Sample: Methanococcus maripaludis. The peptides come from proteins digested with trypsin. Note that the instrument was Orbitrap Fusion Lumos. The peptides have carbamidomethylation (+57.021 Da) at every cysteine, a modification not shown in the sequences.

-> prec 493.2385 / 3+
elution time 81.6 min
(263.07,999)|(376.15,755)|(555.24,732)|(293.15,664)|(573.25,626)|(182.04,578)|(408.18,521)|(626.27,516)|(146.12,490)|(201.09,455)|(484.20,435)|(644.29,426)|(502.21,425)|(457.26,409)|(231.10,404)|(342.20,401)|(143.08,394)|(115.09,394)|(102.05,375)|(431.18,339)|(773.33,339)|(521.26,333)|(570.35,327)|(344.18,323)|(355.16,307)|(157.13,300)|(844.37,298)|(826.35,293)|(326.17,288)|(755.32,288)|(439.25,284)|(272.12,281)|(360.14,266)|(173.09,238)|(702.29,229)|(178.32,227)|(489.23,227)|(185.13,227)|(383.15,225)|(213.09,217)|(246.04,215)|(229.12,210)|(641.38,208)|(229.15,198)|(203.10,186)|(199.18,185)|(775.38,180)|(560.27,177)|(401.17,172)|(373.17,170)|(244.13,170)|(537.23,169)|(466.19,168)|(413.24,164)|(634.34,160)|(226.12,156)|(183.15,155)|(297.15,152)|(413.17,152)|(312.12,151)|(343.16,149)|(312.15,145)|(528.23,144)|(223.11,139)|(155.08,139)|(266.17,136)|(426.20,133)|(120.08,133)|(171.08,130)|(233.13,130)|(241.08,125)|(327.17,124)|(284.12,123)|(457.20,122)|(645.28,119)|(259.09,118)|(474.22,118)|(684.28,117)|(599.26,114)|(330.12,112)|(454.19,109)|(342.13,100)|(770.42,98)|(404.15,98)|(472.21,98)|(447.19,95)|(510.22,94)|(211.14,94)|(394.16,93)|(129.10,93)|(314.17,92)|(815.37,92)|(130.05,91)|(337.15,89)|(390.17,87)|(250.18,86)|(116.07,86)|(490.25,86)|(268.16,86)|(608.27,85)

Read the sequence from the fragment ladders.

A neutral mass of 1476.694 Da follows from the precursor at m/z 493.2385 with charge 3+.

Beginning at water plus a proton (19.018), read the y ions from the C-terminus:
y? 408.18: +389.16 = unidentified residues
y? 521.26: +113.08 = L/I
y? 634.34: +113.08 = L/I
Between the last y ion and the whole peptide (MH+): 843.36 = unidentified residues

For the b series, read from the N-terminus and start from a proton (1.007):
b2 143.08: +142.07 = a mass that would fit A + A
b3 244.13: +101.05 = T
b4 373.17: +129.04 = E
b5 502.21: +129.04 = E
b6 573.25: +71.04 = A
b7 644.29: +71.04 = A
b8 773.33: +129.04 = E
b9 844.37: +71.04 = A

Sequence with mass gaps: <gap 142.07>TEEAAEALL<gap 389.16>. L = Leu or Ile.

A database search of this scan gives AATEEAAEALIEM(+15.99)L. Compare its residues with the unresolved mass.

142.07 Da is AA, whose residues add up to 142.074.
389.16 Da is EM(+15.99)L, whose residues add up to 389.162.
Calculated mass 1476.702 Da; observed 1476.694 Da.

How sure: secure, 99%
Interpreted peaks: y(3) +EM(+15.99)L = 408.18 | y(4) +I = 521.26 | y(5) +L = 634.34 | b(2) +AA = 143.08 | b(3) +T = 244.13 | b(4) +E = 373.17 | b(5) +E = 502.21 | b(6) +A = 573.25 | b(7) +A = 644.29 | b(8) +E = 773.33 | b(9) +A = 844.37 | y(3)-CH4SO = 344.18 | y(3)-H2O = 390.17 | y(4)-CH4SO = 457.26 | y(5)-CH4SO = 570.35 | y(6)-CH4SO = 641.38 | y(7)-CH4SO = 770.42 | b(3)-H2O = 226.12 | b(4)-H2O = 355.16 | b(5)-H2O = 484.20 | b(6)-H2O = 555.24 | b(7)-H2O = 626.27 | b(8)-H2O = 755.32 | b(9)-H2O = 826.35 | a(2) = 115.09 | a(5) = 474.22 | internal-EAA = 272.12 | internal-EAL = 314.17 | internal-TEE-H2O = 342.13 | internal-AAEA = 343.16 | internal-TEE = 360.14 | internal-EEAA = 401.17 | internal-ATEE = 431.18 | Imm-E = 102.05